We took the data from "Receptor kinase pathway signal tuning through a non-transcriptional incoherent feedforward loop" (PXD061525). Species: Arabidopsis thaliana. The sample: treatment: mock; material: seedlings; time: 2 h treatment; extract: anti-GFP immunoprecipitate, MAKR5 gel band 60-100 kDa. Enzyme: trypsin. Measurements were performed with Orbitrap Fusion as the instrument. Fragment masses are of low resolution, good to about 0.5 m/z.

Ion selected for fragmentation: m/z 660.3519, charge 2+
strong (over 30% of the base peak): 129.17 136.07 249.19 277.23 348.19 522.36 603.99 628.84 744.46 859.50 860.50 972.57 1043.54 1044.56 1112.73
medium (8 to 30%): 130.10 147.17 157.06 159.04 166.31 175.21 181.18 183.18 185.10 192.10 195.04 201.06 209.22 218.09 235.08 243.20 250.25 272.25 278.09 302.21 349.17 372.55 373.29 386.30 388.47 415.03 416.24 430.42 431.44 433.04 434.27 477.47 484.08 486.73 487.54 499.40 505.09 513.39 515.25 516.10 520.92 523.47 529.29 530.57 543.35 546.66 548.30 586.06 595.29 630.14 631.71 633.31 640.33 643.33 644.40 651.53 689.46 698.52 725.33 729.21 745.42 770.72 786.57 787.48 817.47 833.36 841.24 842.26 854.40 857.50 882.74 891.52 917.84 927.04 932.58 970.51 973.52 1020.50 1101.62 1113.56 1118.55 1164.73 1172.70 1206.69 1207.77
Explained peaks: y1 at 175.21 | y2 at 272.25 | y3 at 386.30 | y4 at 515.25 | y5 at 643.33 | y6 at 744.46 | y7 at 859.50 | y7++ at 430.42 | y8 at 972.57 | y8++ at 486.73 | y9 at 1043.54 | y9++ at 522.36 | y10 at 1206.69 | y10++ at 603.99 | b2 at 277.23 | b3 at 348.19 | a2 at 249.19 | p-H2O++ at 651.53 | immonium Y at 136.07 | y4 M+1 at 516.10 | y5 M+1 at 644.40 | y6 M+1 at 745.42 | y7 M+1 at 860.50 | y8 M+1 at 973.52 | y9 M+1 at 1044.56 | y10 M+1 at 1207.77
Likeliest peptide: IYAIDTKENPR
Confidence: very high
Mods: none
Elemental formula: C58H94N16O19
Calculated mass: 1318.6881 Da
Precursor error: +0.9 ppm
Cleavages seen: 10 of 10
Residues whose order the peaks leave open: none